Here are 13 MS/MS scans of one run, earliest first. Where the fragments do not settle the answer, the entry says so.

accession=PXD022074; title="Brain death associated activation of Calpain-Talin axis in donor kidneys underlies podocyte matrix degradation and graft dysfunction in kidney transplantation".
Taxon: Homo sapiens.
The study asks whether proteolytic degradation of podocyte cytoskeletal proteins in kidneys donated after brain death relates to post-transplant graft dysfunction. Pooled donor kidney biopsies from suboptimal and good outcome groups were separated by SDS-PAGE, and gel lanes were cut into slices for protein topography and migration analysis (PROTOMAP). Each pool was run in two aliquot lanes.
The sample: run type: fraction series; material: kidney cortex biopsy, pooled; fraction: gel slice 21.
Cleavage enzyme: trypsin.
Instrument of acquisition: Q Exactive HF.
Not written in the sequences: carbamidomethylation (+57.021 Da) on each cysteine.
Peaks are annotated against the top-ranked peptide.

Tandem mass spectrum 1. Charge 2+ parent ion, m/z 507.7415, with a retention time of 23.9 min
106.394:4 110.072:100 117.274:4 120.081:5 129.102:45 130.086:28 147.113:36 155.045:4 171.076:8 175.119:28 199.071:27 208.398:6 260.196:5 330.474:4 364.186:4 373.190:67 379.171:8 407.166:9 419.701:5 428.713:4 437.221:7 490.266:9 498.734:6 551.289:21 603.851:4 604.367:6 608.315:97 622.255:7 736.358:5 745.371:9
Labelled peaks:
y1 +R	175.119
y5	551.289
y6 +G	608.315
y7 +H	745.371
y7^2	373.190
y9^2 +GA	437.221
b2 +[Delta:H(2)C(2)]-DG	199.071
b4 +AH	407.166
b7 +GSA	622.255
y7-H2O^2	364.186
a2	171.076
a4	379.171
prec-H2O^2	498.734
imm. H	110.072
imm. F	120.081
Peptide call: [Delta:H(2)C(2)]-DGAHGSAAFR
Match probability: 85%
Alternatives: none found
Protein: Gamma-glutamylaminecyclotransferase (GGACT, Q9BVM4)

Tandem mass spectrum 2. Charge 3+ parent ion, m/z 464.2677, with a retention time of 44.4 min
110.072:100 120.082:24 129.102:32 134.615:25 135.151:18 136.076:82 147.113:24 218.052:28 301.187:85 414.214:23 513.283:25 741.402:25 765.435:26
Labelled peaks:
y1 +K	147.113
y3 +PG	301.187
y7	765.435
b3 +[Delta:H(2)C(2)]-KQM	414.214
b4 +V	513.283
b6 +ID	741.402
y1-H2O	129.102
imm. H	110.072
Peptide call: [Delta:H(2)C(2)]-KQMVIDVLHPGK
Match probability: 75%
Alternatives: none found

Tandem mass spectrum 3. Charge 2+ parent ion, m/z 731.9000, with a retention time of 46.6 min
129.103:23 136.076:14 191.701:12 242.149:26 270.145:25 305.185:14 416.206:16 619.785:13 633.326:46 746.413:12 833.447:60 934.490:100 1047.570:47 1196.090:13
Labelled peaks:
y6	633.326
y7 +I	746.413
y8 +S	833.447
y9 +T	934.490
y10 +I	1047.570
b4	416.206
b3-H2O	270.145
int(LQ)	242.149
Peptide call: SSLQITSIANATTR
Match probability: 90%
Alternatives: none found
Formula: C60H107N19O23
Protein: Hydroxyacyl-coenzyme A dehydrogenase, mitochondrial (HADH, Q16836)

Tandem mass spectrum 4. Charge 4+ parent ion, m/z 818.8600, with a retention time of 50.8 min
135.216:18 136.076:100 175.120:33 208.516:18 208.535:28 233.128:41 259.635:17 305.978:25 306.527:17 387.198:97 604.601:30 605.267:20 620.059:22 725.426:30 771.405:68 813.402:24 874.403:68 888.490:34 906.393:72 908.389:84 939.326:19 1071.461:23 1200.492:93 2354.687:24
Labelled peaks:
y1 +R	175.120
y3 +PD	387.198
y6 +PKL	725.426
y7 +Y	888.490
y16^2	906.393
y16^3	604.601
b7	908.389
b8 +Y	1071.461
b9 +E	1200.492
imm. Y	136.076
Peptide call: YNMRVEDYEPYPDDGM[Oxidation]GYGDYPKLPDR picked at isotope +1
Match probability: 90%
Alternatives: none found
Formula: C144H203N35O49S2
Protein: NADH dehydrogenase [ubiquinone] 1 beta subcomplex subunit 8, mitochondrial (NDUFB8, O95169)

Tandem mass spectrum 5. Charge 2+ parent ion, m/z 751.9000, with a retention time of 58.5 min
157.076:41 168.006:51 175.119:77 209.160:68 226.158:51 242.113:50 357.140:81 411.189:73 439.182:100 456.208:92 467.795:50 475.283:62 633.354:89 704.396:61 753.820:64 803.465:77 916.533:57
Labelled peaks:
y4	475.283
y6 +GT	633.354
y7 +A	704.396
y8 +V	803.465
y9 +I	916.533
b2 +[Delta:H(2)C(2)]-QS	242.113
b3 +D	357.140
b4 +V	456.208
b4-NH3	439.182
Peptide call: [Delta:H(2)C(2)]-QSDVMIVAGTLTNK
Match probability: 90%
Alternatives: none found
Protein: NADH dehydrogenase [ubiquinone] iron-sulfur protein 7, mitochondrial (NDUFS7, O75251)

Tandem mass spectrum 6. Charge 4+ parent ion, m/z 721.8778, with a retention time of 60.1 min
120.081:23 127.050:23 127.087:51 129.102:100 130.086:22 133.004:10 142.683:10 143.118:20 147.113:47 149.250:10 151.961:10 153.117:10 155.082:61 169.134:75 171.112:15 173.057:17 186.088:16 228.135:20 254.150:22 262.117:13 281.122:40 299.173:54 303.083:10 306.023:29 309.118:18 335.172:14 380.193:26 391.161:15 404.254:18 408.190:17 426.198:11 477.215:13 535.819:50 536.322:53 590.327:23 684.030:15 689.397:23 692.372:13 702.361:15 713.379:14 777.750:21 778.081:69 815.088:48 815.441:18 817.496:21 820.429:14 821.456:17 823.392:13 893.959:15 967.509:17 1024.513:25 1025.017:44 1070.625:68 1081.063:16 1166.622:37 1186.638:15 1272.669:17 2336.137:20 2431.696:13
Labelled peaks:
y1 +K	147.113
y4 +GSI	404.254
y5 +W	590.327
y6 +V	689.397
y7 +K	817.496
y10 +GPV	1070.625
y10^2	535.819
y16^2	893.959
y17^2 +F	967.509
y18^2 +N	1024.513
y19^2 +I	1081.063
y21^3 +GI	777.750
y22^3 +Q	820.429
b2 +GD	173.057
b5 +GPV	426.198
y1-H2O	129.102
y1-NH3	130.086
y13-H2O^2	692.372
b4-H2O	309.118
b5-H2O	408.190
int(GPV)	254.150
int(QGI)	299.173
int(NFE)	391.161
imm. F	120.081
y10^2+i	536.322
y18^2+i	1025.017
Peptide call: GDGPVQGIINFEQKESN[Deamidated]GPVKVWGSIK
Match probability: 95%
Alternatives: none found
Formula: C129H202N34O41
Protein: Superoxide dismutase [Cu-Zn] (SOD1, P00441)

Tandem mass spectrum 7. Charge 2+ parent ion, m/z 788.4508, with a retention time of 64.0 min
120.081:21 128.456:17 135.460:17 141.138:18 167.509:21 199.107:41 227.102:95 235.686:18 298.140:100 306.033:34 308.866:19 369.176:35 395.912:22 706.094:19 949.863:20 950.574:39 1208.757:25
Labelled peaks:
y8	950.574
b2 +[Delta:H(2)C(2)]-EA	227.102
b3 +A	298.140
b4 +A	369.176
a2	199.107
Peptide call: [Delta:H(2)C(2)]-EAAASGLPLMVIIHK
Match probability: 40%
Alternatives: none found

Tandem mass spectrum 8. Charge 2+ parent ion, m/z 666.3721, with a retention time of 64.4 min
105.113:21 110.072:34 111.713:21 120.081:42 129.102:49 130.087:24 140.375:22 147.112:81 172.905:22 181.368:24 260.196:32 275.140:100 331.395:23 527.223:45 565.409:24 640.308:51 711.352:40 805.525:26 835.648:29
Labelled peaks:
y1 +K	147.112
y2 +I	260.196
y7	805.525
b4	527.223
b5 +I	640.308
b6 +A	711.352
y1-H2O	129.102
y1-NH3	130.087
a2	275.140
imm. H	110.072
imm. F	120.081
Peptide call: [Delta:H(2)C(2)]-EFSHIAFLTIK
Match probability: 85%
Alternatives: none found
Protein: Lysosomal protective protein (CTSA, P10619)

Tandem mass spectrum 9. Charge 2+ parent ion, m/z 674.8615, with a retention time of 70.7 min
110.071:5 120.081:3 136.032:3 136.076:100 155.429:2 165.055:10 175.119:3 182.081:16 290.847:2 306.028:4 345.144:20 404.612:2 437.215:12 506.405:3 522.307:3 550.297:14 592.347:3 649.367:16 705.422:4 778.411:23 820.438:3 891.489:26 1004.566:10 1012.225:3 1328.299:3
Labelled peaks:
y1 +Y	182.081
y2 +Y	345.144
b4	437.215
b5 +L	550.297
b6 +V	649.367
b7 +E	778.411
b8 +L	891.489
b9 +L	1004.566
imm. H	110.071
imm. Y	136.076
Peptide call: ADIHLVELLYY
Match probability: 99%
Alternatives: none found
Formula: C65H97N13O18

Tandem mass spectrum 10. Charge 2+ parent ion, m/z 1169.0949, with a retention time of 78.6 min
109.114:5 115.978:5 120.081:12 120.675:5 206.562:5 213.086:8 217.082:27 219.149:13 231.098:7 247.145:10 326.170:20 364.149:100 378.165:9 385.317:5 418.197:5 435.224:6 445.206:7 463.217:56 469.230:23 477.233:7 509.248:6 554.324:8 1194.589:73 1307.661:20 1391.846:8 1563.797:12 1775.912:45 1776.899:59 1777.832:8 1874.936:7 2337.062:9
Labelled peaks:
y4	509.248
y10	1194.589
y11 +L	1307.661
y13 +LE[Methyl]	1563.797
y15 +PD	1775.912
y16 +V	1874.936
b2 +SE	217.082
b3 +F	364.149
b4 +V	463.217
b4-H2O	445.206
a4	435.224
int(PD)	213.086
int(FV-CO)	219.149
int(FV)	247.145
int(PDL)	326.170
int(PDLE[Methyl])	469.230
imm. F	120.081
Peptide call: SEFVVPDLE[Methyl]LPSWLTTGNYR
Match probability: 35%
Alternatives: SEFVVPD[Methyl]LELPSWLTTGNYR (prob. 5%)
Same sequence; the site is what is uncertain.

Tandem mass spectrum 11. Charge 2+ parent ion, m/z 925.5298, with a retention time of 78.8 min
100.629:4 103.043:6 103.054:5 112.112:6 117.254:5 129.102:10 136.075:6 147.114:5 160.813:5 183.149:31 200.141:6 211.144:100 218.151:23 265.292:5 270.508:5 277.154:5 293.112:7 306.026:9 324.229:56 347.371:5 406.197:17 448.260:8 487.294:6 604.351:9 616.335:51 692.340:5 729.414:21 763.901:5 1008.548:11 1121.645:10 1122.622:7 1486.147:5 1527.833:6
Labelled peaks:
y1 +K	147.114
y2 +A	218.151
y4 +MV	448.260
y6 +GV	604.351
y9 +FKE	1008.548
y10 +L	1121.645
b2 +[Delta:H(2)C(2)]-IA	211.144
b3 +I	324.229
b4 +Y	487.294
b5 +E	616.335
b6 +L	729.414
y1-H2O	129.102
y2-H2O	200.141
a1	112.112
a2	183.149
int(IY)	277.154
int(YE)	293.112
int(IYE)	406.197
imm. Y	136.075
Peptide call: [Delta:H(2)C(2)]-IAIYELLFKEGVMVAK
Match probability: 90%
Alternatives: none found
Protein: Small ribosomal subunit protein eS10 (RPS10, P46783)

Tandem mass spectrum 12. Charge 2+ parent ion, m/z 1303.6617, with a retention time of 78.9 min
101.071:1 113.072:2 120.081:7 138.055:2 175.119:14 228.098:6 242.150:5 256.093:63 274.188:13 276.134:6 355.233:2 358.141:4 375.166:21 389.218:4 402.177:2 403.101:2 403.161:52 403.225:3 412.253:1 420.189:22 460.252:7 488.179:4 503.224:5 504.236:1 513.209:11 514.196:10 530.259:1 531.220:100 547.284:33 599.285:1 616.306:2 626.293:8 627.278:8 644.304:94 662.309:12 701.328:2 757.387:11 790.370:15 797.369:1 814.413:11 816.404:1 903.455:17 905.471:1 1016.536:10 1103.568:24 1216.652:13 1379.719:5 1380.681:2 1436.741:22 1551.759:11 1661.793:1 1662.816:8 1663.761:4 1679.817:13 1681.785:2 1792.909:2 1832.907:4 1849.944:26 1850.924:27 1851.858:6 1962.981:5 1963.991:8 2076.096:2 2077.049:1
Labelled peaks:
y1 +R	175.119
y2 +V	274.188
y4 +GE	460.252
y5 +S	547.284
y6 +D	662.309
y7 +Q	790.370
y8 +L	903.455
y9 +L	1016.536
y10 +S	1103.568
y11 +L	1216.652
y12 +Y	1379.719
y13 +G	1436.741
y14 +D	1551.759
y15 +Q	1679.817
y16 +I	1792.909
y17 +G	1849.944
y19 +LI	2076.096
b2 +[Delta:H(2)C(2)]-ND	256.093
b3 +F	403.161
b4 +Q	531.220
b5 +L	644.304
b6 +I	757.387
b7 +G	814.413
y5-NH3	530.259
y17-NH3	1832.907
b4-H2O	513.209
b4-NH3	514.196
b5-H2O	626.293
b5-NH3	627.278
a1	113.072
a2	228.098
a3	375.166
a4	503.224
a5	616.306
int(QL)	242.150
int(FQ)	276.134
int(QLI)	355.233
int(FQL)	389.218
int(QLIG)	412.253
imm. Q	101.071
imm. F	120.081
Peptide call: [Delta:H(2)C(2)]-NDFQLIGIQDGYLSLLQDSGEVR
Match probability: 90%
Alternatives: none found
Protein: Eukaryotic translation initiation factor 5A-1 (EIF5A, P63241)

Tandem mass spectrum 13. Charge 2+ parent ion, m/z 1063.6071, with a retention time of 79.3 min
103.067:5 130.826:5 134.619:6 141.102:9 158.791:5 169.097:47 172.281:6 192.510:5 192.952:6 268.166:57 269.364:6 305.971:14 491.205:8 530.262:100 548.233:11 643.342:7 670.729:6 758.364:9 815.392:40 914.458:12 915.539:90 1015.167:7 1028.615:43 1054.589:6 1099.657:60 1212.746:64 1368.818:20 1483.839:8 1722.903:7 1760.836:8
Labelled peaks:
y9	915.539
y10 +L	1028.615
y11 +A	1099.657
y12 +L	1212.746
y14 +GV	1368.818
y15 +D	1483.839
b2 +[Delta:H(2)C(2)]-AA	169.097
b3 +V	268.166
b5 +FD	530.262
b6 +L	643.342
b7 +D	758.364
b8 +G	815.392
b9 +V	914.458
a2	141.102
prec-H2O^2	1054.589
Peptide call: [Delta:H(2)C(2)]-AAVFDLDGVLALPAVFGVLGR
Match probability: 90%
Alternatives: none found
Protein: Bifunctional epoxide hydrolase 2 (EPHX2, P34913)